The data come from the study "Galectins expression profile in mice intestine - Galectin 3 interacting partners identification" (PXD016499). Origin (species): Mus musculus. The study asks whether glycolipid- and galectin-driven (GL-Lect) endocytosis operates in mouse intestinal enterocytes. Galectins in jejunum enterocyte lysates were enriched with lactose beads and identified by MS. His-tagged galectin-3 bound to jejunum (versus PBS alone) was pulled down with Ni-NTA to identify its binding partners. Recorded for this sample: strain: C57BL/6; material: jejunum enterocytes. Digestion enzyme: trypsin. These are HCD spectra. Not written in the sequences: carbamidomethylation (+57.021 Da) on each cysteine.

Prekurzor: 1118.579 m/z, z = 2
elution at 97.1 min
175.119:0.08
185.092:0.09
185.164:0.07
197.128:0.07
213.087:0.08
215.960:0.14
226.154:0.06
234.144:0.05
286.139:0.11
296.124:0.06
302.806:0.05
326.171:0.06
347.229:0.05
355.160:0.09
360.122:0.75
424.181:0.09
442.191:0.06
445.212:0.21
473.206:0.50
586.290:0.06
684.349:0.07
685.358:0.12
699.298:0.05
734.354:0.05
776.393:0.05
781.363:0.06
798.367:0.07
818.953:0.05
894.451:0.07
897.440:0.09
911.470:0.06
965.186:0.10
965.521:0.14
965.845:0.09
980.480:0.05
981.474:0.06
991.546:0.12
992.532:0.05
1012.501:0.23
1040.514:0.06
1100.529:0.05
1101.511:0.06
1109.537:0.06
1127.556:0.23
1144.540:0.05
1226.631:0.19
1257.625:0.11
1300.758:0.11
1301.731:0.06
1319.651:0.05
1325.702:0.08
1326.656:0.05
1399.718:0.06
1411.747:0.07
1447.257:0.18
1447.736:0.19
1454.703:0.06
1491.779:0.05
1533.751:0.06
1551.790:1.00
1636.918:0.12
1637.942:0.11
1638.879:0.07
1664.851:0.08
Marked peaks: 234.144 y2; 347.229 y3; 684.349 y6; 1040.514 y9; 1127.556 y10; 1226.631 y11; 1325.702 y12; 1551.790 y14; 776.393 y14^2+; 1664.851 y15; 1012.501 y18^2+; 685.358 b6; 911.470 b8; 894.451 y8-NH3; 1109.537 y10-H2O; 1533.751 y14-H2O; 897.440 y16-H2O^2+; 185.164 a2; 326.171 int. PEV; 360.122 int. PDM(ox); 473.206 int. PDM(ox)I; 699.298 int. PDM(ox)IPE
Putative peptide: LVPDM(ox)IPEVVSEQVSSYLSK, 99%
Mods: oxidation on M5 | Theoretical neutral mass: 2235.1345 Da | Matched intensity: 53% | Backbone bonds with an ion: 10 of 19 | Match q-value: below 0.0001 | Source protein: Cytosolic non-specific dipeptidase (Cndp2, Q9D1A2) | Protein positions: 344-363 | Taxon: Mus musculus | Order taken from the database: L1-V2, P3-M5, P7-E8, E12-V14, S15-Y17, S19-K20